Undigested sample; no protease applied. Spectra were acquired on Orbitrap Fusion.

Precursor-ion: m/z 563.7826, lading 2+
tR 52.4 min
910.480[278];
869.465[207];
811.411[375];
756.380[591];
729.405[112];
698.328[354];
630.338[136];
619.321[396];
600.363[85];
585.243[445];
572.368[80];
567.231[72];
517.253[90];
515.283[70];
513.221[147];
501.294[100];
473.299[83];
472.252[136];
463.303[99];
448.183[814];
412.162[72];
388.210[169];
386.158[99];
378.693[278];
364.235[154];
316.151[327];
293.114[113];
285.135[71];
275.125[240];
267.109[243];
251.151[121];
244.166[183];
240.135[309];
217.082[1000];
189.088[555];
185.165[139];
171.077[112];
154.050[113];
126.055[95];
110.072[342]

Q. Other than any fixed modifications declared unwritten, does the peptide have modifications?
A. No reportable modification.

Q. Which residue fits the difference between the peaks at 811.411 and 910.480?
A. Spacing 99.069 -> valine (V), residue mass 99.068.

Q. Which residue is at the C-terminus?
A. The residue is tyrosine (Y).

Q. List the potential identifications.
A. SEVILHHEY
Confidence: almost certain

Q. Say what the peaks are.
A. y3+ = 448.183, y4+ = 585.243, y5+ = 698.328, y6+ = 811.411, y7+ = 910.480, b2+ = 217.082, b3+ = 316.151, y2-H2O+ = 293.114, y4-H2O+ = 567.231, a2+ = 189.088, LH internal = 251.151, HE internal = 267.109, HH internal = 275.125, ILH internal = 364.235, LHH internal = 388.210, VILH internal = 463.303, ILHH internal = 501.294, LHHE internal = 517.253, H immonium = 110.072

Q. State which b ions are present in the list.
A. b2 and b3.